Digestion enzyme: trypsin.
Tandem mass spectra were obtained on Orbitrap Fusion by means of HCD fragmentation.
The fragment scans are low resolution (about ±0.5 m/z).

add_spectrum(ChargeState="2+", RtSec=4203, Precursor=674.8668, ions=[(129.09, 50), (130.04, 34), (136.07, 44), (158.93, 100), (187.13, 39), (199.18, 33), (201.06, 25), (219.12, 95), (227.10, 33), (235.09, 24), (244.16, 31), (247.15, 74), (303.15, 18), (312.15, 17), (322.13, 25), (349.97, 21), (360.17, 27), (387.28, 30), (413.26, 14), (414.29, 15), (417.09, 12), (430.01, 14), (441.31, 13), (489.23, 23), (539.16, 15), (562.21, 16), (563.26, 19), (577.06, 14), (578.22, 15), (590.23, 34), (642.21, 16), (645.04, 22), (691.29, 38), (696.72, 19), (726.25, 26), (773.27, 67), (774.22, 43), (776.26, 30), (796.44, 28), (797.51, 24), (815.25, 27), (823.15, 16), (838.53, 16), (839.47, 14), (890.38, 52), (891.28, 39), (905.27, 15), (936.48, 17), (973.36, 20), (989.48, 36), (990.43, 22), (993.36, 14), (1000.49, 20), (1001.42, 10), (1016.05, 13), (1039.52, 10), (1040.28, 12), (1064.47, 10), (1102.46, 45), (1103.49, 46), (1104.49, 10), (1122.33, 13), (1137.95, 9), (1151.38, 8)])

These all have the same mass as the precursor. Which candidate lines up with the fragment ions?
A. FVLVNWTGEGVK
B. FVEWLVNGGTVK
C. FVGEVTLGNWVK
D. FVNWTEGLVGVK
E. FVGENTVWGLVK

The peptide is FVLVNWTGEGVK (A).

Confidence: very strong, 99%
Ions assigned: 303.15 y3, 489.23 y5, 590.23 y6, 776.26 y7, 890.38 y8, 989.48 y9, 1102.46 y10, 247.15 b2, 360.17 b3, 1103.49 b10, 129.09 y1-H2O, 441.31 b4-H2O, 219.12 a2, 158.93 imm W, 990.43 y9+i, 1104.49 b10+i